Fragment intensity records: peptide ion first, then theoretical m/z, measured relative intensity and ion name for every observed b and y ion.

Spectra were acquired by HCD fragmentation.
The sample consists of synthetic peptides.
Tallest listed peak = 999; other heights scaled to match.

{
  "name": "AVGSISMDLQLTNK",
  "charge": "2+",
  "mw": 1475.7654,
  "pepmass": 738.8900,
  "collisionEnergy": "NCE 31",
  "mz_values": [1049.530, 1306.667, 171.113, 962.498, 831.457, 362.203, 475.287, 315.166, 1162.614, 716.430, 261.156, 603.346, 228.134, 147.113, 1249.646, 428.250, 581.810, 646.323, 761.350],
  "intensity_values": [999, 360, 350, 290, 260, 210, 210, 200, 200, 160, 140, 120, 110, 60, 60, 10, 10, 10, 10],
  "ion": ["y9", "y12", "b2", "y8", "y7", "y3", "y4", "b4", "y10", "y6", "y2", "y5", "b3", "y1", "y11", "b5", "y10++", "b7", "b8"]
}

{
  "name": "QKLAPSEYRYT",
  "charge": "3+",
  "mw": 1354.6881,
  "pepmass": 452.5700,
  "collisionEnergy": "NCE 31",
  "mz_values": [602.293, 818.368, 731.336, 439.230, 915.421, 441.282, 458.214, 120.066, 370.245, 283.129, 986.458, 257.161, 221.145, 269.671, 313.187, 301.650, 625.367],
  "intensity_values": [999, 509, 460, 200, 170, 140, 140, 100, 80, 40, 40, 30, 20, 20, 20, 10, 10],
  "ion": ["y4", "y6", "y5", "y3", "y7", "b4", "y7++", "y1", "b3", "y2", "y8", "b2", "b4++", "b5++", "b6++", "y4++", "b6"]
}

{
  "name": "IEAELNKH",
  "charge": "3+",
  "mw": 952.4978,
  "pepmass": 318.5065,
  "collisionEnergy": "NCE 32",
  "mz_values": [156.077, 511.299, 398.215, 284.172, 640.341, 314.171, 256.153, 320.674, 356.193],
  "intensity_values": [999, 170, 140, 130, 70, 60, 40, 40, 40],
  "ion": ["y1", "y4", "y3", "y2", "y5", "b3", "y4++", "y5++", "y6++"]
}

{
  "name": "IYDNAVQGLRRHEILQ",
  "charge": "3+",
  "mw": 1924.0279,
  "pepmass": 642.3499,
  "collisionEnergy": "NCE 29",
  "mz_values": [824.948, 906.479, 767.434, 147.076, 674.894, 710.413, 277.155, 625.360, 889.987, 260.160, 639.346, 561.331],
  "intensity_values": [999, 719, 300, 160, 70, 70, 60, 40, 40, 30, 20, 10],
  "ion": ["y14++", "y15++", "y13++", "y1", "y11++", "y12++", "b2", "y10++", "b15++", "y2", "y5", "y9++"]
}

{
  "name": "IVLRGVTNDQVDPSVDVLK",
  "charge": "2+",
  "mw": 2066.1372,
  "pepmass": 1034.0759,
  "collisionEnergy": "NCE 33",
  "mz_values": [1310.706, 757.445, 968.552, 1195.679, 260.197, 474.292, 359.265, 147.113, 1096.611, 655.857, 213.160, 482.345, 638.435, 872.472, 1708.886, 548.809, 573.361, 854.947, 739.482, 853.525, 1099.599, 484.780, 747.899, 904.481, 1593.859],
  "intensity_values": [999, 693, 255, 204, 194, 143, 133, 122, 102, 61, 51, 51, 51, 51, 51, 41, 41, 41, 31, 31, 31, 20, 20, 20, 20],
  "ion": ["b12", "y7", "b9", "b11", "y2", "y4", "y3", "y1", "b10", "b12++", "b2", "b4", "b6", "y8", "b16", "b10++", "y5", "b16++", "b7", "b8", "y10", "b9++", "b14++", "b17++", "b15"]
}

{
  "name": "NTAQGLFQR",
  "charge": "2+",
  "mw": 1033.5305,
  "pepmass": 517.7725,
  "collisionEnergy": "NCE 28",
  "mz_values": [819.447, 620.352, 748.410, 216.098, 450.246, 287.135, 563.330, 175.119, 303.178, 374.709, 410.227, 415.194, 460.751, 920.495, 472.215, 585.299],
  "intensity_values": [999, 919, 879, 669, 260, 120, 90, 70, 70, 50, 40, 30, 30, 30, 20, 20],
  "ion": ["y7", "y5", "y6", "b2", "y3", "b3", "y4", "y1", "y2", "y6++", "y7++", "b4", "y8++", "y8", "b5", "b6"]
}

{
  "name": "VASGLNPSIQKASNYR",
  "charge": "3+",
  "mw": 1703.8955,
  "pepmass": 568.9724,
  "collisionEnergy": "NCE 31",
  "mz_values": [767.902, 582.312, 639.333, 171.113, 803.421, 1163.617, 724.386, 610.294, 866.448, 738.389, 258.145, 539.257, 338.182, 695.875, 979.532, 1066.564, 175.119, 533.786, 452.225, 1277.660, 490.270],
  "intensity_values": [999, 719, 400, 390, 350, 270, 250, 180, 180, 140, 120, 110, 100, 100, 70, 60, 50, 50, 40, 30, 20],
  "ion": ["y14++", "y10++", "y11++", "b2", "y15++", "y10", "y13++", "y5", "y7", "y6", "b3", "y4", "y2", "y12++", "y8", "y9", "y1", "y9++", "y3", "y11", "y8++"]
}

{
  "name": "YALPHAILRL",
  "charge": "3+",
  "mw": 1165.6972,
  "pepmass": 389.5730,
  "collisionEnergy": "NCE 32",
  "mz_values": [585.408, 361.737, 410.264, 722.467, 819.520, 514.371, 401.287, 288.203, 466.806, 132.102, 502.324],
  "intensity_values": [999, 869, 579, 350, 320, 270, 110, 30, 20, 10, 10],
  "ion": ["y5", "y6++", "y7++", "y6", "y7", "y4", "y3", "y2", "y8++", "y1", "y9++"]
}

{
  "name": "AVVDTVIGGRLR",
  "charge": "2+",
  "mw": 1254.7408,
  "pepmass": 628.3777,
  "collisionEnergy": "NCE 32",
  "mz_values": [436.277, 543.325, 171.113, 671.431, 541.322, 175.119, 558.347, 986.574, 486.256, 871.547, 493.791, 770.500, 1085.643, 592.859, 968.552, 385.753, 270.181, 585.324, 1081.636, 288.203, 336.219, 385.208, 501.326, 698.408],
  "intensity_values": [999, 350, 310, 290, 250, 210, 200, 160, 120, 120, 100, 90, 80, 70, 70, 60, 50, 50, 50, 40, 40, 40, 30, 10],
  "ion": ["y8++", "y10++", "b2", "y6", "b11++", "y1", "y5", "y9", "b5", "y8", "y9++", "y7", "y10", "y11++", "b10", "y7++", "b3", "b6", "b11", "y2", "y6++", "b4", "y4", "b7"]
}

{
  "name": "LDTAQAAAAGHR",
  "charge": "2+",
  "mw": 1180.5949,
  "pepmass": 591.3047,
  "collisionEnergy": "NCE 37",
  "mz_values": [653.348, 582.311, 781.406, 175.119, 229.118, 511.274, 852.443, 330.166, 440.236, 369.199, 401.203],
  "intensity_values": [999, 749, 719, 689, 410, 350, 330, 250, 190, 180, 160],
  "ion": ["y7", "y6", "y8", "y1", "b2", "y5", "y9", "b3", "y4", "y3", "b4"]
}

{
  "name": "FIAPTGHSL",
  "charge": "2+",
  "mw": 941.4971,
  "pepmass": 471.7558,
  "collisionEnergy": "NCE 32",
  "mz_values": [682.352, 611.315, 261.160, 306.161, 356.193, 514.262, 413.214, 110.071, 332.197, 132.102, 341.680, 795.436, 219.134],
  "intensity_values": [999, 769, 709, 400, 210, 190, 160, 110, 80, 70, 60, 60, 40],
  "ion": ["y7", "y6", "b2", "y6++", "y3", "y5", "y4", "immonium H", "b3", "y1", "y7++", "y8", "y2"]
}

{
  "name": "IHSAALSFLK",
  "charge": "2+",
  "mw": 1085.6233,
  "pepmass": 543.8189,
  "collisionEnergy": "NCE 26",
  "mz_values": [836.488, 487.277, 251.150, 749.456, 338.182, 147.113, 678.419, 827.441, 260.197, 494.297, 607.381, 940.525, 407.265, 480.257, 593.341, 680.373, 973.547, 409.219],
  "intensity_values": [999, 859, 679, 120, 80, 70, 50, 50, 40, 40, 30, 30, 20, 20, 20, 20, 20, 10],
  "ion": ["y8", "y9++", "b2", "y7", "b3", "y1", "y6", "b8", "y2", "y4", "y5", "b9", "y3", "b5", "b6", "b7", "y9", "b4"]
}